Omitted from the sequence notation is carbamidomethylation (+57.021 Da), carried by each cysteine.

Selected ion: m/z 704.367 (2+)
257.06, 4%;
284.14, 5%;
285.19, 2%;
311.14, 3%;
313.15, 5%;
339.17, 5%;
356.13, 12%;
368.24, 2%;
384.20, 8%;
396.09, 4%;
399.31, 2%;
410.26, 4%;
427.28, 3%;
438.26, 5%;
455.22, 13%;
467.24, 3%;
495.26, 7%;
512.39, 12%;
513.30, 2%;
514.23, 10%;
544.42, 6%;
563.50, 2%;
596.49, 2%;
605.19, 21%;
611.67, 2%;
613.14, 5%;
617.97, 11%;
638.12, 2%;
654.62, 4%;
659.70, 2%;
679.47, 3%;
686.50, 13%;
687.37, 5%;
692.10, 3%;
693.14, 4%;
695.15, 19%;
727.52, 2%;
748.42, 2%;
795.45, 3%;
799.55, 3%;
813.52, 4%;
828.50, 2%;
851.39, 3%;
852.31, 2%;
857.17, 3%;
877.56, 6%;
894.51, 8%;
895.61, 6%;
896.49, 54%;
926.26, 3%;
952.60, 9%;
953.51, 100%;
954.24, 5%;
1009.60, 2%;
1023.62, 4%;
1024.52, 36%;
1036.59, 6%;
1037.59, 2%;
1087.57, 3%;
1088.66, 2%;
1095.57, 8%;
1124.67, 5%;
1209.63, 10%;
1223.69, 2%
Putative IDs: {"VVNAAGPWVDDVR(+10)": 0.99}
Modifications: a heavy SILAC label on R13
Formula: C56[13C]6H96N14[15N]4O19
Cleavages seen: 11 of 12
Neutral mass: 1406.719 Da
Residues whose order the peaks leave open: none
Peak annotations:
ion	m/z
y2	284.14
y3	399.31
y4	514.23
y6	799.55
y7	896.49
y8	953.51
y9	1024.52
y10	1095.57
y11	1209.63
y11++	605.19
b3	313.15
b4	384.20
b5	455.22
b6	512.39
b8	795.45
b9	894.51
b10	1009.60
b11	1124.67
b12	1223.69
b5-NH3	438.26
b6-NH3	495.26
b9-NH3	877.56
a4	356.13
a5	427.28
parent-H2O++	695.15
b6 isotope	513.30

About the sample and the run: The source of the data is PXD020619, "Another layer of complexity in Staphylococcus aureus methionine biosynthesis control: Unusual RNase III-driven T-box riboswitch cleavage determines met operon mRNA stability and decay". The sample was taken from Staphylococcus aureus subsp. aureus str. Newman. The protein sample was treated with trypsin for digestion. Fragmentation = CID. Fragment m/z values are accurate only to about 0.5.